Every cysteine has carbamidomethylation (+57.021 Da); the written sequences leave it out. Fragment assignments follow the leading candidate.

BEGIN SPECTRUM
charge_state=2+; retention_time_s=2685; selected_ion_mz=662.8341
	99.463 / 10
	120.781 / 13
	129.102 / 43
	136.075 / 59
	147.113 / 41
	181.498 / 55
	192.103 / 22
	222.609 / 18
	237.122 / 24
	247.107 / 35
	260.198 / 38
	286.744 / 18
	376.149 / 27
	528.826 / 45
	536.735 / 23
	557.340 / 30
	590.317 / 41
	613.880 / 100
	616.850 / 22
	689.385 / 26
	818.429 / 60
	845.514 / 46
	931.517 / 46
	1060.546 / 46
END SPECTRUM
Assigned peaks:
ion	m/z
y1-H2O	129.102
imm. Y	136.075
y1	147.113
a2	237.122
b2-H2O	247.107
b3-H2O	376.149
y6	590.317
y7	689.385
y8	818.429
y9	931.517
y10	1060.546
Proposed sequence: YTEIEVAAETAK
Estimated probability: 0.99
Could also be: -
PTMs: none
Formula: C58H93N13O22
Calculated monoisotopic mass: 1323.6558 Da
Share of listed intensity explained: 50%
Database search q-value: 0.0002
Measured neutral mass: 1323.654 Da
Residues whose order the peaks leave open: Y1-T2, A7-A11

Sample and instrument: The sample under study is from Toxoplasma gondii ME49. The sample: strain: ME49; extract: in-gel tryptic digest. Proteins were subjected to digestion with trypsin. Instrument = Orbitrap Eclipse.